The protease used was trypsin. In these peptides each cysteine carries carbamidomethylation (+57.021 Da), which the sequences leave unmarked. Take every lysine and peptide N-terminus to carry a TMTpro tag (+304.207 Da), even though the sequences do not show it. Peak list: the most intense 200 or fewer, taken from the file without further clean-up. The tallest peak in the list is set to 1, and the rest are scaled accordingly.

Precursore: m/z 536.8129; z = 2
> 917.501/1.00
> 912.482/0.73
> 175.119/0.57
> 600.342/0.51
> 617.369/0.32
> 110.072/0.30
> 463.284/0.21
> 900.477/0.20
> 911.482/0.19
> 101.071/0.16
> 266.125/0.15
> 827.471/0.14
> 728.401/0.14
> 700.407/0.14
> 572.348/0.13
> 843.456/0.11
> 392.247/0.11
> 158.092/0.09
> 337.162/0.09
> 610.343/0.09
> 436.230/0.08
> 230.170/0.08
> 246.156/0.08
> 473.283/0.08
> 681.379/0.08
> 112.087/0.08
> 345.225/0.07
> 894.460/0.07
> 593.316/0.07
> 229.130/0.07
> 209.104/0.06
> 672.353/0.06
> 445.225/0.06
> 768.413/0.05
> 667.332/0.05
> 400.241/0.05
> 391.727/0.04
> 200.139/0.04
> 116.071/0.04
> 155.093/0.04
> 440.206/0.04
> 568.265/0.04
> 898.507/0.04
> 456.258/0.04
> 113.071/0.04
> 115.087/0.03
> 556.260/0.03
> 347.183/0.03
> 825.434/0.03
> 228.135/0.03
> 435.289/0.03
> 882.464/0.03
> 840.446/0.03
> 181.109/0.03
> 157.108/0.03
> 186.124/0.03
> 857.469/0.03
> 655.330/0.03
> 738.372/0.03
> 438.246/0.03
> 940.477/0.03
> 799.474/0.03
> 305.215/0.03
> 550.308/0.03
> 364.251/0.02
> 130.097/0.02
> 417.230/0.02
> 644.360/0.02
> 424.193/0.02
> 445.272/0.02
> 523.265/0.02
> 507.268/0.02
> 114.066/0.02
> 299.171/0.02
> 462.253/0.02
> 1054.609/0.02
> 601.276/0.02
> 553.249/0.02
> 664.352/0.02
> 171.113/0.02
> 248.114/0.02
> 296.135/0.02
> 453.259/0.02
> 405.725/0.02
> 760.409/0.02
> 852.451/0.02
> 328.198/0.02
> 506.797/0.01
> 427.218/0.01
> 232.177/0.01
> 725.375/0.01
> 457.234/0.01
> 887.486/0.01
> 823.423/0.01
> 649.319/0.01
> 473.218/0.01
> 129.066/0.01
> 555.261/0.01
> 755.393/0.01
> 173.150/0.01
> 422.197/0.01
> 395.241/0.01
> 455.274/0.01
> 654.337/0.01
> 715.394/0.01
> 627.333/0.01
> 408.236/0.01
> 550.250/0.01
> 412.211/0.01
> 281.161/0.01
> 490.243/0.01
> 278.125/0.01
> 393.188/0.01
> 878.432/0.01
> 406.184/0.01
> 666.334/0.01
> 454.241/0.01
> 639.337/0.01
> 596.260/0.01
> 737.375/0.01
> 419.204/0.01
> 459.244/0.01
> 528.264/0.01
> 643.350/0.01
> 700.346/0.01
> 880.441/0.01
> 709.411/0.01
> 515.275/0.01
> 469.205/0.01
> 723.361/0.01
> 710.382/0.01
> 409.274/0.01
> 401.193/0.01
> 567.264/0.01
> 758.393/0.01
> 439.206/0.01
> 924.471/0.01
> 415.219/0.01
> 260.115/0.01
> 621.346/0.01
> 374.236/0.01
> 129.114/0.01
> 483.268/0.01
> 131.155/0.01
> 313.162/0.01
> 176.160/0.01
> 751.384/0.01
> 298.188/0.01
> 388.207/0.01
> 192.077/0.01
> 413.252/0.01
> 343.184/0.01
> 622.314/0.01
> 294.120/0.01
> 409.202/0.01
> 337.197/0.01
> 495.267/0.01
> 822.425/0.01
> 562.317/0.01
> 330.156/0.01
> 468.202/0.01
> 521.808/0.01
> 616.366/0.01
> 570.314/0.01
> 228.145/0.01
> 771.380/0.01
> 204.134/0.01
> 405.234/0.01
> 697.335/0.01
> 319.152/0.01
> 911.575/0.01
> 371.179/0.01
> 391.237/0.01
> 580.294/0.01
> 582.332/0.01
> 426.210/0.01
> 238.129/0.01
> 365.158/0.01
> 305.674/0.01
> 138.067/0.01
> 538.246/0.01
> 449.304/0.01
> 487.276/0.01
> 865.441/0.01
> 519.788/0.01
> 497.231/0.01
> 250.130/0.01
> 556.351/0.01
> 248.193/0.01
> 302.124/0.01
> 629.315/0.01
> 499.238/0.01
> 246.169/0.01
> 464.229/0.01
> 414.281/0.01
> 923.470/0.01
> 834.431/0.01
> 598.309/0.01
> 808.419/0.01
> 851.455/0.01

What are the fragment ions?
175.119: y(1) +R, 246.156: y(2) +A, 345.225: y(3) +V, 473.283: y(4) +Q, 610.343: y(5) +H, 305.674: y(5)++, 681.379: y(6) +A, 392.247: b(1) +S, 463.284: b(2) +A, 600.342: b(3) +H, 728.401: b(4) +Q, 827.471: b(5) +V, 898.507: b(6) +A, 157.108: y(1)-H2O, 158.092: y(1)-NH3, 228.145: y(2)-H2O, 229.130: y(2)-NH3, 328.198: y(3)-NH3, 455.274: y(4)-H2O, 456.258: y(4)-NH3, 593.316: y(5)-NH3, 664.352: y(6)-NH3, 445.272: b(2)-H2O, 582.332: b(3)-H2O, 405.234: b(5)-H2O++, 405.725: b(5)-NH3++, 364.251: a(1), 435.289: a(2), 572.348: a(3), 700.407: a(4), 799.474: a(5), 299.171: int. QVA, 337.162: int. AHQ, 436.230: int. AHQV, 101.071: imm(Q), 110.072: imm(H), 112.087: imm(R-NH3), 129.114: imm(R), 305.215: whole tag

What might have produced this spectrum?
SAHQVAR (confidence 99%)

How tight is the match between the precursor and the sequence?
The expected m/z is 536.8128, making the error +0.2 ppm.

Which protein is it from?
Pyruvate kinase PKM (PKM, P14618), residues 437 to 443.